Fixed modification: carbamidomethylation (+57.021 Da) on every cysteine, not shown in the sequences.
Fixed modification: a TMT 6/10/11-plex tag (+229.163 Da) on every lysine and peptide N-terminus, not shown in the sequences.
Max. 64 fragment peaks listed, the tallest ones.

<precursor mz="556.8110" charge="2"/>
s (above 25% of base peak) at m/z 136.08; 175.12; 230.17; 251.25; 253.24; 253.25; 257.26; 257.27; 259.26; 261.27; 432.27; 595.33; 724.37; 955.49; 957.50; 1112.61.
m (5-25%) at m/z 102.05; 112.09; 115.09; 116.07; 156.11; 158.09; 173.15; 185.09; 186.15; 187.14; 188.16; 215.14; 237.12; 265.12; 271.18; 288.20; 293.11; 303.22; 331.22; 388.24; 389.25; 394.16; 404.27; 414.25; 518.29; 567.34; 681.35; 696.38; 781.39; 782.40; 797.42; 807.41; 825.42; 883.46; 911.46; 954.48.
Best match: TTYETLR
Estimated probability: 99%
Mods: only the fixed ones
Formula: C46[13C]4H82N11[15N]O16
Calculated monoisotopic mass: 1111.6076 Da
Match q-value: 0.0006
Source protein: Protocadherin Fat 4 (MGAL_10B063064, A0A8B6DLH2)
Position in protein: 250-256
Neutral mass: 1111.607 Da
Explained peaks: 175.12 = y1, 724.37 = b4, 230.17 = whole tag, 595.33 = b3, 432.27 = b2, 136.08 = Y immonium, 1112.61 = prec, 158.09 = y1-NH3, 331.22 = b1, 389.25 = y3, 696.38 = a4, 782.40 = y6, 825.42 = b5, 394.16 = TYE internal, 567.34 = a3, 271.18 = y2-NH3, 681.35 = y5, 288.20 = y2, 797.42 = a5, 303.22 = a1, 102.05 = E immonium, 807.41 = b5-H2O, 518.29 = y4, 112.09 = R-NH3 immonium, 404.27 = a2, 414.25 = b2-H2O

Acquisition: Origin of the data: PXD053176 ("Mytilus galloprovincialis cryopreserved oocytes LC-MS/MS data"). Organism of origin: Mytilus galloprovincialis. Sample details: material: oocytes; multiplexed conditions: seawater control, DMSO 1.5 M, ethylene glycol 1.5 M, each cryoprotectant with flash freezing or monitored slow freezing; fraction: 2. The digestion used trypsin. Spectra were acquired on LTQ Orbitrap Elite.